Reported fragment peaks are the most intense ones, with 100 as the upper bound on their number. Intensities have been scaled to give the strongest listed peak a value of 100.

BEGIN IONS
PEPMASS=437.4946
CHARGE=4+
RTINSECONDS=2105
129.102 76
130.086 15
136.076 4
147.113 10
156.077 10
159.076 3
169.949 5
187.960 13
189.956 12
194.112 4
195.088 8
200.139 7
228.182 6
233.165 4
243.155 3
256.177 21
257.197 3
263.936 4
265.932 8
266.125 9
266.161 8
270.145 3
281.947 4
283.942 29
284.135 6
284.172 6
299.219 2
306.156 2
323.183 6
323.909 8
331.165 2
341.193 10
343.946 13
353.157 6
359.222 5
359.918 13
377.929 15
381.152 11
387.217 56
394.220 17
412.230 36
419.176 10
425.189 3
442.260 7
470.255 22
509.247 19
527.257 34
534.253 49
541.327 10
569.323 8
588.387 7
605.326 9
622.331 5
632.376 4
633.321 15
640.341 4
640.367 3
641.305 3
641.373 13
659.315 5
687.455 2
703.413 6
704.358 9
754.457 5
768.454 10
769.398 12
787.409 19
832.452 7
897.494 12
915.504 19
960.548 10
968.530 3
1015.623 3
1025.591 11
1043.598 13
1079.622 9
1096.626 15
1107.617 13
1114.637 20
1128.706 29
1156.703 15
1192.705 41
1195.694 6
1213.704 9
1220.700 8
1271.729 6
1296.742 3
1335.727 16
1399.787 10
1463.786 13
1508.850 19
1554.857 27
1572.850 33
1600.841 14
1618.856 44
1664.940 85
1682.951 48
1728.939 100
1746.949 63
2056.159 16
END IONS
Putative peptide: RVMM[Oxidation]VAKKFLDAGHK (confident)
Modifications: oxidation on M4
Formula: C77H131N23O19S2
Precursor error: +3.4 ppm
Explained intensity: 58%
Bonds covered: 13 of 14
Protein's organism: Homo sapiens
Precursor neutral mass: 1745.949 Da
Residues the ladder does not order: R1-V2
Explained peaks:
129.102 → y1-H2O
130.086 → y1-NH3
147.113 → y1
194.112 → b3^2
228.182 → a2
256.177 → b2
266.125 → internal AGH
266.161 → y2-H2O
284.172 → y2
323.183 → y3-H2O
341.193 → y3
359.222 → a3
381.152 → internal DAGH
387.217 → b3
394.220 → y4-H2O
412.230 → y4
470.255 → b4-CH4SO
509.247 → y5-H2O
527.257 → y5
534.253 → b4
569.323 → b5-CH4SO
605.326 → a5
622.331 → y6-H2O
633.321 → b5
640.341 → y6
704.358 → b6
768.454 → b7-CH4SO
769.398 → y7-H2O
787.409 → y7
832.452 → b7
897.494 → y8-H2O
915.504 → y8
960.548 → b8
1025.591 → y9-H2O
1043.598 → y9
1079.622 → a9
1096.626 → y10-H2O
1107.617 → b9
1114.637 → y10
1156.703 → b10-CH4SO
1192.705 → a10
1195.694 → y11-H2O
1213.704 → y11
1220.700 → b10
1271.729 → b11-CH4SO
1296.742 → y12-CH4SO
1335.727 → b11
1399.787 → b13-CH4SO
1463.786 → b13
1572.850 → y14-H2O
1600.841 → b14
1746.949 → precursor

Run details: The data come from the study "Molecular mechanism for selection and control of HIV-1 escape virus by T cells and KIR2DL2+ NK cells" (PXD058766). Species listed for the study: Homo sapiens and Human immunodeficiency virus 1. Recorded for this sample: strain: CD4.221-C*12:02; material: B lymphoblastoid cells; treatment: HIV-1 NL4-3 PolV472A infection; genotype: virus Pol V472A mutant; time: 3 days post infection; extract: HLA class I peptides (W6/32 immunoprecipitation); fraction: even fraction pool. Digestion enzyme: none used. MS/MS acquired on Q Exactive HF.